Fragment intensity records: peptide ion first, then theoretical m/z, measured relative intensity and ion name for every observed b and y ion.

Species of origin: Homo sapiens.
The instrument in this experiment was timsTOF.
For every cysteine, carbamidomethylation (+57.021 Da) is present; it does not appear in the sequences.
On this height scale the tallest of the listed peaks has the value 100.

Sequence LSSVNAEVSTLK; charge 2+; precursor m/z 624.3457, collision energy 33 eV
#1 288.16  29 (b3)
#2 361.24  21 (y3)
#3 387.22  40 (b4)
#4 448.28  45 (y4)
#5 547.34  19 (y5)
#6 572.30  43 (b6)
#7 676.39  31 (y6)
#8 701.35  30 (b7)
#9 747.42  44 (y7)
#10 800.41  14 (b8)
#11 861.47  100 (y8)
#12 887.45  33 (b9)
#13 960.54  33 (y9)
#14 988.49  12 (b10)
#15 1047.57  38 (y10)
#16 1134.60  46 (y11)

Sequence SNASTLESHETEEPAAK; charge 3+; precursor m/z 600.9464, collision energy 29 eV
#1 273.12  46 (b3)
#2 386.24  38 (y4)
#3 506.24  26 (y9++)
#4 515.28  100 (y5)
#5 549.76  52 (y10++)
#6 574.28  31 (b6)
#7 579.26  47 (b11++)
#8 614.28  76 (y11++)
#9 644.33  29 (y6)
#10 670.82  39 (y12++)
#11 703.33  36 (b7)
#12 721.34  73 (y13++)
#13 745.37  24 (y7)
#14 764.86  67 (y14++)
#15 800.38  60 (y15++)
#16 827.86  44 (b16++)
#17 857.40  14 (y16++)
#18 874.42  22 (y8)
#19 1056.46  18 (b10)
#20 1098.51  21 (y10)
#21 1227.55  18 (y11)
#22 1340.63  24 (y12)
#23 1441.68  16 (y13)

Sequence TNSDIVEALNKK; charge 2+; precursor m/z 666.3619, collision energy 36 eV
#1 216.10  54 (b2)
#2 418.16  31 (b4)
#3 502.33  100 (y4)
#4 531.24  57 (b5)
#5 573.37  60 (y5)
#6 630.31  30 (b6)
#7 702.41  32 (y6)
#8 801.48  51 (y7)
#9 914.57  96 (y8)
#10 1029.59  55 (y9)
#11 1057.52  36 (b10)
#12 1116.63  41 (y10)
#13 1185.61  27 (b11)

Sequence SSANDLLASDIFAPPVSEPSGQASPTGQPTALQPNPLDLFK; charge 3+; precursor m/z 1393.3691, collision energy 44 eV
#1 727.41  60 (y13++)
#2 943.52  82 (y8)
#3 1071.58  98 (y9)
#4 1234.59  81 (b12)
#5 1247.13  43 (y24++)
#6 1305.63  100 (b13)
#7 1437.24  51 (y28++)
#8 1472.76  95 (y29++)
#9 1546.29  52 (y30++)
#10 1602.83  50 (y31++)

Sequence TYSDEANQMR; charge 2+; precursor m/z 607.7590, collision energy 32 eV
#1 596.22  40 (b5)
#2 619.30  100 (y5)
#3 781.30  23 (b7)
#4 863.37  43 (y7)
#5 950.40  84 (y8)

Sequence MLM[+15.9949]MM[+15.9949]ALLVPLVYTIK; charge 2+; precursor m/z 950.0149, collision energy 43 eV
#1 260.20  85 (y2)
#2 392.17  54 (b3)
#3 523.21  94 (b4)
#4 524.31  54 (y4)
#5 670.24  69 (b5)
#6 741.28  32 (b6)
#7 833.51  100 (y7)
#8 854.36  58 (b7)
#9 932.58  33 (y8)
#10 967.45  40 (b8)
#11 1045.67  90 (y9)
#12 1066.52  52 (b9)
#13 1158.75  28 (y10)
#14 1229.79  41 (y11)

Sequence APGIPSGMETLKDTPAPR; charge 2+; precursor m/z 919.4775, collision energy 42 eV
#1 339.20  100 (b4)
#2 523.29  42 (b6)
#3 541.31  43 (y5)
#4 840.39  39 (b9)
#5 897.52  54 (y8)
#6 1127.61  47 (y10)
#7 1297.65  48 (b13)
#8 1315.67  58 (y12)
#9 1402.70  61 (y13)
#10 1499.75  42 (y14)

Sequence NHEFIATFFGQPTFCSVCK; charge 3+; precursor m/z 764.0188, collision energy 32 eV
#1 307.14  31 (y2)
#2 381.15  27 (b3)
#3 406.21  29 (y3)
#4 407.20  31 (b7++)
#5 480.73  21 (b8++)
#6 493.24  15 (y4)
#7 499.73  50 (y8++)
#8 528.22  34 (b4)
#9 554.27  44 (b9++)
#10 563.75  44 (y9++)
#11 582.78  46 (b10++)
#12 592.27  46 (y10++)
#13 641.30  30 (b5)
#14 646.81  100 (b11++)
#15 653.27  32 (y5)
#16 665.80  36 (y11++)
#17 695.33  27 (b12++)
#18 712.34  18 (b6)
#19 739.33  37 (y12++)
#20 800.34  21 (y6)
#21 813.39  38 (b7)
#22 901.39  50 (y7)
#23 960.46  39 (b8)
#24 998.44  76 (y8)
#25 1107.53  16 (b9)
#26 1126.50  12 (y9)
#27 1164.55  15 (b10)
#28 1183.52  27 (y10)
#29 1292.61  24 (b11)
#30 1330.59  11 (y11)

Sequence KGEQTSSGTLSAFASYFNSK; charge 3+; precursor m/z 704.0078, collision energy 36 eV
#1 234.14  55 (y2)
#2 348.19  40 (y3)
#3 443.22  37 (b4)
#4 482.23  66 (y8++)
#5 495.25  26 (b10++)
#6 495.26  38 (y4)
#7 538.76  43 (b11++)
#8 544.27  21 (b5)
#9 574.28  92 (b12++)
#10 631.30  36 (b6)
#11 647.82  51 (b13++)
#12 658.32  48 (y5)
#13 683.34  50 (b14++)
#14 718.34  21 (b7)
#15 745.35  100 (y6)
#16 775.36  71 (b8)
#17 808.38  37 (b16++)
#18 816.39  43 (y7)
#19 876.41  92 (b9)
#20 963.46  77 (y8)
#21 989.49  23 (b10)
#22 1034.49  31 (y9)
#23 1076.52  21 (b11)
#24 1121.53  29 (y10)
#25 1147.56  23 (b12)

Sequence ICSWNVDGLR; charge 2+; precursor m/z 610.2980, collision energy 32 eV
#1 274.12  13 (b2)
#2 288.20  9 (y2)
#3 345.22  16 (y3)
#4 361.15  8 (b3)
#5 460.25  22 (y4)
#6 547.23  8 (b4)
#7 559.32  32 (y5)
#8 661.28  11 (b5)
#9 673.36  38 (y6)
#10 760.34  5 (b6)
#11 859.44  34 (y7)
#12 875.37  2 (b7)
#13 946.47  100 (y8)
#14 1106.50  29 (y9)

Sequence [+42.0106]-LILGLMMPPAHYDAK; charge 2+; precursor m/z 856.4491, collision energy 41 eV
#1 269.19  53 (b2)
#2 439.29  49 (b4)
#3 496.24  54 (y4)
#4 552.38  65 (b5)
#5 633.30  43 (y5)
#6 683.42  29 (b6)
#7 801.39  26 (y7)
#8 814.46  33 (b7)
#9 898.44  100 (y8)
#10 1029.48  25 (y9)
#11 1160.52  29 (y10)
#12 1273.61  29 (y11)
#13 1330.63  37 (y12)
#14 1443.71  22 (y13)

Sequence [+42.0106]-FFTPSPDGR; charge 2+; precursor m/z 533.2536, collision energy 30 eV
#1 337.15  44 (b2)
#2 347.17  53 (y3)
#3 444.22  43 (y4)
#4 535.26  100 (b4)
#5 622.29  26 (b5)
#6 729.35  38 (y7)
#7 834.37  31 (b7)

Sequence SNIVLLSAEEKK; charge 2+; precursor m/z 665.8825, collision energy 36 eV
#1 315.17  100 (b3)
#2 414.23  66 (b4)
#3 527.32  41 (b5)
#4 533.29  37 (y4)
#5 691.36  18 (y6)
#6 727.43  48 (b7)
#7 804.45  66 (y7)
#8 917.53  48 (y8)
#9 1016.60  38 (y9)
#10 1129.68  45 (y10)
#11 1184.65  38 (b11)

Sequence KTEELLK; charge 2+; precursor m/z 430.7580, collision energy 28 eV
#1 260.20  12 (y2)
#2 359.19  16 (b3)
#3 373.28  14 (y3)
#4 488.24  100 (b4)
#5 601.32  67 (b5)
#6 714.40  19 (b6)
#7 732.41  40 (y6)